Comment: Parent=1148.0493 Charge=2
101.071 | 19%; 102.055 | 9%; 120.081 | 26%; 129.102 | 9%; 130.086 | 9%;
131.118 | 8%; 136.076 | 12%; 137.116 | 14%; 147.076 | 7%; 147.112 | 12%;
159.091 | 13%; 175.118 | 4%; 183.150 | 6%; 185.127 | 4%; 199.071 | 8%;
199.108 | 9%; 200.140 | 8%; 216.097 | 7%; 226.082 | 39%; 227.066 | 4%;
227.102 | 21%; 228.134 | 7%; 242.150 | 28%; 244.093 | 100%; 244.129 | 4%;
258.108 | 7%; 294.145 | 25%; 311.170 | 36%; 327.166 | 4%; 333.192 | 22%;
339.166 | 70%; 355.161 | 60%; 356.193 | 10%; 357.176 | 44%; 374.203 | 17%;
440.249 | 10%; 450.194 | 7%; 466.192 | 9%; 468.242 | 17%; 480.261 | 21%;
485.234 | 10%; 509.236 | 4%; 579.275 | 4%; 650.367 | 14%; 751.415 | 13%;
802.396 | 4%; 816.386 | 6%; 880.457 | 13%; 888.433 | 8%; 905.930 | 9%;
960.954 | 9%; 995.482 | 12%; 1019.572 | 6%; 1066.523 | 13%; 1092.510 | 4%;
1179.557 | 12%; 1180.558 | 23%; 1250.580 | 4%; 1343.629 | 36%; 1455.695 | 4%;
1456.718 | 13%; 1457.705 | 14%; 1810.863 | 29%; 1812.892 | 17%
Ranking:
* ENLQPEQIYNADETGLFWK [very strong]
Mods: none | Elemental formula: C104H151N25O34 | Calculated monoisotopic mass: 2294.0855 Da | Error: -0.6 ppm | Share of listed intensity explained: 76% | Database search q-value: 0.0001 | Species: Homo sapiens | Order not shown by the fragments: E1-N2, P5-Q7, G15-L16
Fragment matches: 101.071 [Q immonium]; 102.055 [a(1)]; 120.081 [F immonium]; 129.102 [y(1)-H2O]; 130.086 [y(1)-NH3]; 136.076 [Y immonium]; 147.112 [y(1)]; 159.091 [W immonium]; 199.108 [int PE-CO]; 200.140 [int NL-CO]; 216.097 [a(2)]; 226.082 [b(2)-H2O]; 227.066 [b(2)-NH3]; 227.102 [int PE]; 228.134 [int NL]; 242.150 [int LQ]; 244.093 [b(2)]; 258.108 [int EQ]; 333.192 [y(2)]; 339.166 [b(3)-H2O]; 355.161 [int QPE]; 356.193 [int NLQ]; 357.176 [b(3)]; 468.242 [int LQPE]; 480.261 [y(3)]; 485.234 [b(4)]; 650.367 [y(5)]; 751.415 [y(6)]; 880.457 [y(7)]; 905.930 [y(15)++]; 960.954 [y(16)-H2O++]; 995.482 [y(8)]; 1066.523 [y(9)]; 1180.558 [y(10)]; 1343.629 [y(11)]; 1456.718 [y(12)]; 1810.863 [y(15)]

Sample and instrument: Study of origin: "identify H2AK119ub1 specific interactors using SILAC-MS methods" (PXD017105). The sample was prepared from Homo sapiens. Experimental condition: strain: HEK293T; material: nuclear extract pull-down; extract: mononucleosome pull-down, in-gel digest; bait: H2AK119ub1 mononucleosome and unmodified H2A mononucleosome mixed. Digestion: trypsin. Spectra were acquired by HCD fragmentation; the instrument was Q Exactive.